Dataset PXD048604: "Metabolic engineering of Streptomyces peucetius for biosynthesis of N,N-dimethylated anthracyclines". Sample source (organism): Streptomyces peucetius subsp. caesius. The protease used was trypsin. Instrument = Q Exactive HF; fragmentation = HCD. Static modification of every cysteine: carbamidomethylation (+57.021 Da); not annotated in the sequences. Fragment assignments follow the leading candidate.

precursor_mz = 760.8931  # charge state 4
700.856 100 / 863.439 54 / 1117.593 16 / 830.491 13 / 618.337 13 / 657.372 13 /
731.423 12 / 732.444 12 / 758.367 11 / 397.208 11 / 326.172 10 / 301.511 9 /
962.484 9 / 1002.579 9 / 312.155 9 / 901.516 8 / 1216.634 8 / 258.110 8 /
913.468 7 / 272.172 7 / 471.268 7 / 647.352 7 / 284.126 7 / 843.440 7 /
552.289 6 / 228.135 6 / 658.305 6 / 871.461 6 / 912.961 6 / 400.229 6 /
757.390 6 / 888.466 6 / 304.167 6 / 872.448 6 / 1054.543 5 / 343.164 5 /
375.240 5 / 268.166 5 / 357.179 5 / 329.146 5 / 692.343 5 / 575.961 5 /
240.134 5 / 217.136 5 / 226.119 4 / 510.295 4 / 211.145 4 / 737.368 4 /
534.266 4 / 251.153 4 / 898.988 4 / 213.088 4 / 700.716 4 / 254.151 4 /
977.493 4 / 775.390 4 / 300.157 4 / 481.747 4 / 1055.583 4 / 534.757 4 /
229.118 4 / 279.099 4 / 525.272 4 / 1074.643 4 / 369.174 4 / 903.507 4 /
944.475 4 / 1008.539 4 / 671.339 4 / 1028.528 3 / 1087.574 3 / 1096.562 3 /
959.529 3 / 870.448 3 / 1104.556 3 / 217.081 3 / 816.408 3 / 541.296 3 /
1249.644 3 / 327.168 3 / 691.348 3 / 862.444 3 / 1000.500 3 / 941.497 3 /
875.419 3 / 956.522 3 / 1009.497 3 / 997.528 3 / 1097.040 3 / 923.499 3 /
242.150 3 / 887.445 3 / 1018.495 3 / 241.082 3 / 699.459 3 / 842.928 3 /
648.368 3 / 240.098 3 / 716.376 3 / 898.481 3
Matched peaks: internal-DPA = 284.126; internal-EVP = 326.172; internal-AQE = 329.146; internal-LND = 343.164; internal-QEV = 357.179; internal-PAEA = 369.174; internal-LDPA = 397.208; b5+ = 541.296; y10++ = 552.289; y16+++ = 575.961; b6-NH3+ = 671.339; y13-NH3++ = 692.343; y13++ = 700.856; b7-H2O+ = 757.390; y14++ = 758.367; b7+ = 775.390; y7-NH3+ = 816.408; y16++ = 863.439; b8-NH3+ = 871.461; y24+++ = 872.448; y8-NH3+ = 887.445; b8+ = 888.466; y17++ = 912.961; y17++ isotope = 913.468; b9-H2O+ = 941.497; b9+ = 959.529; y18++ = 977.493; b10+ = 1087.574; b11+ = 1216.634
Putative peptide: VVLNDFSLAQEVPLDPAEAQAGFNPSRR
Reliability: 90%
Modified residues: none | Molecular formula: C134H210N38O43 | Monoisotopic mass: 3039.5414 Da | Share of listed intensity explained: 45% | Bond coverage: 11 of 27 | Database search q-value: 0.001 | Measured neutral mass: 3039.543 Da | Order taken from the database: V1-N4, F6-S7, P13-L14, P16-E18, A19-R28